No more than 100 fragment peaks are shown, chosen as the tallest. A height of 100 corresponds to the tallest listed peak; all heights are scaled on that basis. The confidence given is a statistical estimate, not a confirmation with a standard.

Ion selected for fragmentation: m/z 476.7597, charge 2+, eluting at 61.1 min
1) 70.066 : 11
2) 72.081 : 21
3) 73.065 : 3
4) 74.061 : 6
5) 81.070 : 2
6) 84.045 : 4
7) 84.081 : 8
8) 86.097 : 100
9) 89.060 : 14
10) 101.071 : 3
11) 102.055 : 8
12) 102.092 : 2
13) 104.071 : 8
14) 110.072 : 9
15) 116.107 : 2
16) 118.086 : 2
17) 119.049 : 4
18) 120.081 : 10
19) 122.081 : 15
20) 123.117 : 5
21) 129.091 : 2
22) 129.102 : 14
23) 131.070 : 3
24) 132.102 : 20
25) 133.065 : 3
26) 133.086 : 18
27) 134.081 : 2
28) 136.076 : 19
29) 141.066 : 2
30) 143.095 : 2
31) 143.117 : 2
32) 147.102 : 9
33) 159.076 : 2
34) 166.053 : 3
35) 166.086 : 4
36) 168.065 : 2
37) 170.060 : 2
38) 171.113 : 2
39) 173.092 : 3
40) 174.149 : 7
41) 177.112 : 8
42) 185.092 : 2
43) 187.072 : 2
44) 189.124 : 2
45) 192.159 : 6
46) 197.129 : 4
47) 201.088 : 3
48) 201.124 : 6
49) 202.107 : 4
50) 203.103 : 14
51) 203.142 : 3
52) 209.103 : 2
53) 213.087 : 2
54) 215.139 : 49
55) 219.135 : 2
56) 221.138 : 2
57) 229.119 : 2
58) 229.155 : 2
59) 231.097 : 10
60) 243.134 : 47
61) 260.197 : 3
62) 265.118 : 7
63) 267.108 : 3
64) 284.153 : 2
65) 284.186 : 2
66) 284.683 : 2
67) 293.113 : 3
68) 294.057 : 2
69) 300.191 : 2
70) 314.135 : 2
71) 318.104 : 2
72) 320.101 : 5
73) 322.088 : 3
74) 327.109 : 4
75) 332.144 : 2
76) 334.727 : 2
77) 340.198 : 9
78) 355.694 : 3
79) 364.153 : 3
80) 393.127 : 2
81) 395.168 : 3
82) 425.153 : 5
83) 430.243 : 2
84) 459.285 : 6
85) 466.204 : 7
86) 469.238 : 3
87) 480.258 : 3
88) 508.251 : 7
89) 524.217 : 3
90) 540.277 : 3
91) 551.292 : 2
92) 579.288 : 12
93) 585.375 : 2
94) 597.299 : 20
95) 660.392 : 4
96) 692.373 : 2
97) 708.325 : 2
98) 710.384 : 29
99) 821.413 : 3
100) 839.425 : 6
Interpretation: LELGAEHAL - near certain
Modifications: none
Formula: C42H69N11O14
Error: +2.4 ppm
Bond coverage: 7 of 8
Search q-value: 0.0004
Taxon: Homo sapiens
Order not shown by the fragments: H7-A8
Fragment ions:
mz,ion
132.102,y1
340.198,y3
469.238,y4
540.277,y5
597.299,y6
710.384,y7
355.694,y7²⁺
839.425,y8
243.134,b2
821.413,b8
579.288,y6-H2O
692.373,y7-H2O
215.139,a2
143.117,internal-LG-CO
171.113,internal-LG
173.092,internal-AE-CO
201.088,internal-AE
209.103,internal-HA
267.108,internal-EH
395.168,internal-GAEH
84.045,immonium E-H2O
86.097,immonium L/I
102.055,immonium E
110.072,immonium H

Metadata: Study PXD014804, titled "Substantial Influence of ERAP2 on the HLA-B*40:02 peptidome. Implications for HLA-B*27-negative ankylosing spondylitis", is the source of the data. Derived from Homo sapiens. The sample: strain: HMy2.C1R transfected with HLA-B*40:02; material: B lymphoblastoid cells; extract: HLA class I-bound peptides (W6/32 immunoaffinity, acid elution). The peptides went into the measurement without being digested by a protease. These are HCD spectra acquired on Q Exactive.